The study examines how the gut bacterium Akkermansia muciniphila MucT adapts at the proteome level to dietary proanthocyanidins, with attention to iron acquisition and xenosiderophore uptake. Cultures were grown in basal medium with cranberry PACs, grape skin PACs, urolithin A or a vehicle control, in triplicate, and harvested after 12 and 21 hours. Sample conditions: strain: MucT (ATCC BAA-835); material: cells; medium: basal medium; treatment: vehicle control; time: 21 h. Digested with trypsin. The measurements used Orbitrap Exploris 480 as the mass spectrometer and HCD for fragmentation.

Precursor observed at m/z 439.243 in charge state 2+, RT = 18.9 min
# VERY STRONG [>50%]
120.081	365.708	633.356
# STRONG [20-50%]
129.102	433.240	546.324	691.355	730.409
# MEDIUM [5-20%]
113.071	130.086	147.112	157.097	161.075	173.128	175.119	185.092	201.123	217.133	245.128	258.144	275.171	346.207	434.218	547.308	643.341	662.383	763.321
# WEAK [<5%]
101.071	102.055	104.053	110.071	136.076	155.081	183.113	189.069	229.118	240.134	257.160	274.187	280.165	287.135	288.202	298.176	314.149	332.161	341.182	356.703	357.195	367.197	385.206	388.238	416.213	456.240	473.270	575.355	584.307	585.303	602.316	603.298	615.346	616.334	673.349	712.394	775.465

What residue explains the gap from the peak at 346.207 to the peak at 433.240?
The gap equals 87.033 and corresponds to serine (S), which has a residue mass of 87.032.

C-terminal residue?
Lysine, symbol K.

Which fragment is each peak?
y7²⁺ = 365.708; y6 = 633.356; imm. F = 120.081; y7 = 730.409; y1-H2O = 129.102; y4 = 433.240; y5 = 546.324; a2 = 217.133; y1 = 147.112; b2 = 245.128; int. PS = 185.092; int. SI = 201.123; y2 = 275.171; int. SI-CO = 173.128; y2-NH3 = 258.144; y1-NH3 = 130.086; y3 = 346.207; int. PS-CO = 157.097; imm. Q = 101.071; y6-H2O = 615.346; y7-NH3²⁺ = 357.195; int. SAQ = 287.135; y6-NH3 = 616.334; y7-H2O²⁺ = 356.703; y2-H2O = 257.160; int. PSISAQ = 584.307; int. PSI-H2O = 280.165; int. PSI = 298.176; b3 = 332.161; y7-H2O = 712.394; int. PSIS = 385.206; b6-H2O = 585.303; y4-NH3 = 416.213; b3-H2O = 314.149; int. SI-H2O = 183.113

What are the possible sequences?
FPSISAQK
Certainty: very strong, 99%